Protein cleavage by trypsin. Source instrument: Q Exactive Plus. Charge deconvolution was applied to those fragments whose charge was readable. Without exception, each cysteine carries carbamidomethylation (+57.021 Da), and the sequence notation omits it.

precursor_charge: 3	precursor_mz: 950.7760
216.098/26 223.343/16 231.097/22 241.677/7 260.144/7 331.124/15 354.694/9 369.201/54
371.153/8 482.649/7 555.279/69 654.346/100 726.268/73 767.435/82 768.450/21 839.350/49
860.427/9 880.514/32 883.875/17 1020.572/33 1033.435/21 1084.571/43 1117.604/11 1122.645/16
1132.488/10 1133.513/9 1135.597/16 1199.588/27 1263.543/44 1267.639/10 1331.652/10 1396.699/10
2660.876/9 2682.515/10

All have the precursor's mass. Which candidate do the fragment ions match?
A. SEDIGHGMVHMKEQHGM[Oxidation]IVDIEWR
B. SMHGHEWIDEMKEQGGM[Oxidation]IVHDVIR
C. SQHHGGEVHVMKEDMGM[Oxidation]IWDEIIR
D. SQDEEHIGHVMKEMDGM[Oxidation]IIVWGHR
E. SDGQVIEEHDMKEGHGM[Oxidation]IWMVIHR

Choice D, SQDEEHIGHVMKEMDGM[Oxidation]IIVWGHR.

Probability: 99%
Peaks accounted for:
b2+: 216.098
int MK: 260.144
b3+: 331.124
y3+: 369.201
y4+: 555.279
y5+: 654.346
b6+: 726.268
y6+: 767.435
b7+: 839.350
y7+: 880.514
b15++: 883.875
y9-CH4SO+: 1020.572
b9+: 1033.435
y9+: 1084.571
b10+: 1132.488
y10-CH4SO+: 1135.597
y10+: 1199.588
b11+: 1263.543